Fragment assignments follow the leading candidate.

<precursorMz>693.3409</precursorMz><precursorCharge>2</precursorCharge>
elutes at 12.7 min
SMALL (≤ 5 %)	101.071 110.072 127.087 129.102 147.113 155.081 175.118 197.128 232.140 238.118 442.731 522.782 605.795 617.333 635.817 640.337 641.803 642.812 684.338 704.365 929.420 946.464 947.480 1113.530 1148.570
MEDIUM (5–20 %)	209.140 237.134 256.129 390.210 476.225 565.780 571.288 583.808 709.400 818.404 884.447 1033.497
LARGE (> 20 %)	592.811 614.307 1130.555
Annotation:
175.118  y_1+ +R
232.140  y_2+ +G
390.210  y_4+ +GT
617.333  y_6+ +NI
704.365  y_7+ +S
818.404  y_8+ +N
946.464  y_9+ +Q
1033.497  y_10+ +S
1130.555  y_11+ +P
565.780  y_11++
614.307  y_12++ +P
642.812  y_13++ +G
256.129  b_3+ +TGP
1113.530  y_11-NH3+
605.795  y_12-NH3++
238.118  b_3-H2O+
684.338  p-H2O++
127.087  internal GP-CO
155.081  internal GP
101.071  immonium Q
Rank 1: TGPPSQNSNIGTGR
P(correct): 0.99
Alternative assignments: none
Mods: none; Chemical formula: C55H92N20O22; Theoretical neutral mass: 1384.6695 Da; Precursor error: -1.6 ppm; Share of listed intensity explained: 60%; Backbone bonds with an ion: 11 of 13; Residues whose order the peaks leave open: N9-I10, G11-T12

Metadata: Derived from Homo sapiens. Fragmentation | HCD.